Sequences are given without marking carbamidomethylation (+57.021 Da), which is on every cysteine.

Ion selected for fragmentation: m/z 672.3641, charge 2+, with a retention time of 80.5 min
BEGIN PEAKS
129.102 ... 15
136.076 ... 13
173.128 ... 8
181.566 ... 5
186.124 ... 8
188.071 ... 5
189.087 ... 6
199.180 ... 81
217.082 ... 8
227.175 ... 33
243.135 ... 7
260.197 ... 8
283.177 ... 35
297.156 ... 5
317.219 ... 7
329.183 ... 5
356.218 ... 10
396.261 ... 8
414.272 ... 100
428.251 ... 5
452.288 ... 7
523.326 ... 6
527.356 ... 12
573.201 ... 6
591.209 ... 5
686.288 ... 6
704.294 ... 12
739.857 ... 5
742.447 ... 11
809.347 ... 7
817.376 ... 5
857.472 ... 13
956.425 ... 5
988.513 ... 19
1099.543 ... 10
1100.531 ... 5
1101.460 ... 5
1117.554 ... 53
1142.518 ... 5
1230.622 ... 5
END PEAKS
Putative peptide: LIEMDSQLPGKL [0.99]
Modified residues: none
Mass error: -2.2 ppm
Bond coverage: 8 of 11
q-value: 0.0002
Protein match: Rabankyrin-5 (ANKFY1, Q9P2R3)
Residues: 238-249
Ion assignments: 414.27 = y4 | 199.18 = a2 | 1117.55 = y10 | 283.18 = int. PGK | 227.18 = b2 | 988.51 = y9 | 857.47 = y8 | 527.36 = y5 | 742.45 = y7 | 356.22 = b3 | 1099.54 = y10-H2O | 186.12 = int. GK | 396.26 = y4-H2O | 260.20 = y2 | 317.22 = y3 | 243.14 = int. IE | 817.38 = b7 | 329.18 = int. SQL | 1100.53 = y10-NH3

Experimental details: Biological source: Homo sapiens. Protease for the digest: chymotrypsin. Fragmentation was carried out by HCD, with Orbitrap Eclipse as the instrument.